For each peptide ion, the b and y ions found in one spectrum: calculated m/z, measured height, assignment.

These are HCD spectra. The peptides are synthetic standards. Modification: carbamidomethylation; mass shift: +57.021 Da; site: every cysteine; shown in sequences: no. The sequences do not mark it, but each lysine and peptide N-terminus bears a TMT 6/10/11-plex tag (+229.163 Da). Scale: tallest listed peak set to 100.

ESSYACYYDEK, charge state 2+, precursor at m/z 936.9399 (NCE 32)
BEGIN PEAKS
- peak(359.21, 41.0) b(1)
- peak(376.28, 76.0) y(1)
- peak(446.24, 23.0) b(2)
- peak(505.32, 100.0) y(2)
- peak(533.28, 30.0) b(3)
- peak(620.35, 22.0) y(3)
- peak(696.34, 36.0) b(4)
- peak(767.38, 35.0) b(5)
- peak(783.41, 20.0) y(4)
- peak(946.47, 22.0) y(5)
- peak(1090.47, 22.0) b(7)
- peak(1106.50, 28.0) y(6)
- peak(1177.54, 31.0) y(7)
- peak(1253.53, 15.0) b(8)
- peak(1340.60, 13.0) y(8)
- peak(1368.56, 52.0) b(9)
- peak(1427.64, 9.0) y(9)
- peak(1497.60, 17.0) b(10)
- peak(1514.67, 26.0) y(10)
END PEAKS

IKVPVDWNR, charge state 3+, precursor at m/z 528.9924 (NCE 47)
BEGIN PEAKS
- peak(175.12, 88.0) y(1)
- peak(289.16, 16.0) y(2)
- peak(343.25, 54.0) b(1)
- peak(350.76, 61.0) b(2)²⁺
- peak(400.29, 36.0) b(3)²⁺
- peak(475.24, 100.0) y(3)
- peak(555.87, 12.0) b(6)²⁺
- peak(590.27, 10.0) y(4)
- peak(689.34, 4.0) y(5)
- peak(700.51, 9.0) b(2)
- peak(786.39, 22.0) y(6)
- peak(799.58, 3.0) b(3)
- peak(885.46, 7.0) y(7)
END PEAKS

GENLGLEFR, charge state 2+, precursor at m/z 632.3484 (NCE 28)
BEGIN PEAKS
- peak(175.12, 23.0) y(1)
- peak(287.19, 3.0) b(1)
- peak(322.19, 100.0) y(2)
- peak(451.23, 1.0) y(3)
- peak(530.28, 6.0) b(3)
- peak(621.34, 3.0) y(5)
- peak(643.36, 6.0) b(4)
- peak(700.38, 9.0) b(5)
- peak(734.42, 1.0) y(6)
- peak(813.47, 7.0) b(6)
- peak(848.46, 3.0) y(7)
- peak(942.51, 27.0) b(7)
- peak(1089.58, 4.0) b(8)
END PEAKS

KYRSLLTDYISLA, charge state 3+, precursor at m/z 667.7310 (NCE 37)
BEGIN PEAKS
- peak(203.14, 7.0) y(2)
- peak(290.17, 1.0) y(3)
- peak(553.86, 1.0) b(5)²⁺
- peak(610.40, 2.0) b(6)²⁺
- peak(660.92, 2.0) b(7)²⁺
- peak(718.44, 100.0) b(8)²⁺
- peak(799.97, 29.0) b(9)²⁺
- peak(856.51, 5.0) b(10)²⁺
- peak(900.03, 4.0) b(11)²⁺
- peak(1435.87, 1.0) b(8)
END PEAKS

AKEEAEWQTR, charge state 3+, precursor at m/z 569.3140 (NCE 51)
BEGIN PEAKS
- peak(175.12, 100.0) y(1)
- peak(276.17, 22.2) y(2)
- peak(301.21, 33.3) b(1)
- peak(329.74, 6.7) b(2)²⁺
- peak(394.26, 28.9) b(3)²⁺
- peak(404.23, 13.3) y(3)
- peak(458.78, 88.9) b(4)²⁺
- peak(494.30, 28.9) b(5)²⁺
- peak(558.82, 22.2) b(6)²⁺
- peak(590.30, 42.2) y(4)
- peak(658.47, 2.2) b(2)
- peak(719.35, 6.7) y(5)
- peak(787.51, 4.4) b(3)
- peak(790.38, 20.0) y(6)
- peak(916.55, 8.9) b(4)
- peak(919.43, 8.9) y(7)
- peak(987.59, 4.4) b(5)
- peak(1048.47, 6.7) y(8)
- peak(1116.63, 4.4) b(6)
END PEAKS

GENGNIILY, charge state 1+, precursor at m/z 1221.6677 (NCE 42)
BEGIN PEAKS
- peak(287.19, 12.0) b(1)
- peak(416.23, 20.0) b(2)
- peak(530.28, 21.0) b(3)
- peak(587.30, 25.0) b(4)
- peak(701.34, 100.0) b(5)
- peak(814.43, 11.0) b(6)
- peak(927.51, 2.0) b(7)
END PEAKS

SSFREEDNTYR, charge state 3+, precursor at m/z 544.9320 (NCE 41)
BEGIN PEAKS
- peak(175.12, 100.0) y(1)
- peak(317.20, 18.0) b(1)
- peak(338.18, 16.0) y(2)
- peak(354.21, 18.0) b(4)²⁺
- peak(404.23, 62.0) b(2)
- peak(418.73, 5.0) b(5)²⁺
- peak(439.23, 27.0) y(3)
- peak(483.25, 17.0) b(6)²⁺
- peak(540.76, 98.0) b(7)²⁺
- peak(551.30, 31.0) b(3)
- peak(553.27, 71.0) y(4)
- peak(597.78, 45.0) b(8)²⁺
- peak(615.28, 4.0) y(9)²⁺
- peak(648.31, 14.0) b(9)²⁺
- peak(658.80, 7.0) y(10)²⁺
- peak(668.30, 31.0) y(5)
- peak(729.84, 16.0) b(10)²⁺
- peak(797.34, 23.0) y(6)
- peak(926.39, 34.0) y(7)
- peak(1080.52, 2.0) b(7)
- peak(1194.56, 2.0) b(8)
END PEAKS

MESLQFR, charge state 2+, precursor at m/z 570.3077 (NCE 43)
BEGIN PEAKS
- peak(175.12, 100.0) y(1)
- peak(322.19, 14.0) y(2)
- peak(361.21, 22.0) b(1)
- peak(450.25, 8.0) y(3)
- peak(490.25, 49.0) b(2)
- peak(563.33, 5.0) y(4)
- peak(577.29, 82.0) b(3)
- peak(650.36, 19.0) y(5)
- peak(690.37, 24.0) b(4)
- peak(779.40, 6.0) y(6)
- peak(818.43, 10.0) b(5)
END PEAKS

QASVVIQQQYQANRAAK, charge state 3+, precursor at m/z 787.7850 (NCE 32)
BEGIN PEAKS
- peak(337.73, 8.0) y(4)²⁺
- peak(358.23, 80.0) b(1)
- peak(376.28, 37.0) y(1)
- peak(429.27, 31.0) b(2)
- peak(430.27, 9.0) y(6)²⁺
- peak(447.31, 17.0) y(2)
- peak(494.30, 6.0) y(7)²⁺
- peak(516.30, 28.0) b(3)
- peak(518.35, 26.0) y(3)
- peak(575.83, 11.0) y(8)²⁺
- peak(615.37, 47.0) b(4)
- peak(639.86, 7.0) y(9)²⁺
- peak(674.45, 5.0) y(4)
- peak(703.89, 14.0) y(10)²⁺
- peak(714.43, 72.0) b(5)
- peak(767.92, 39.0) y(11)²⁺
- peak(824.46, 47.0) y(12)²⁺
- peak(827.52, 41.0) b(6)
- peak(859.53, 7.0) y(6)
- peak(873.99, 58.0) y(13)²⁺
- peak(922.50, 15.0) b(14)²⁺
- peak(923.53, 30.0) y(14)²⁺
- peak(955.58, 22.0) b(7)
- peak(967.04, 43.0) y(15)²⁺
- peak(993.54, 10.0) b(16)²⁺
- peak(1002.56, 100.0) y(16)²⁺
END PEAKS

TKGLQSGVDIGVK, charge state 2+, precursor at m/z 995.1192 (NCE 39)
BEGIN PEAKS
- peak(331.22, 9.0) b(1)
- peak(376.28, 100.0) y(1)
- peak(475.34, 19.0) y(2)
- peak(532.37, 46.0) y(3)
- peak(565.85, 7.0) b(7)²⁺
- peak(615.38, 6.0) b(8)²⁺
- peak(645.45, 67.0) y(4)
- peak(672.90, 34.0) b(9)²⁺
- peak(688.48, 16.0) b(2)
- peak(729.44, 5.0) b(10)²⁺
- peak(745.50, 18.0) b(3)
- peak(757.95, 10.0) b(11)²⁺
- peak(760.48, 16.0) y(5)
- peak(830.01, 7.0) y(12)²⁺
- peak(858.58, 18.0) b(4)
- peak(916.57, 8.0) y(7)
- peak(986.64, 25.0) b(5)
- peak(1003.60, 9.0) y(8)
- peak(1073.67, 5.0) b(6)
- peak(1130.69, 10.0) b(7)
- peak(1229.76, 6.0) b(8)
- peak(1301.76, 6.0) y(11)
- peak(1344.79, 38.0) b(9)
- peak(1457.87, 10.0) b(10)
- peak(1514.89, 8.0) b(11)
END PEAKS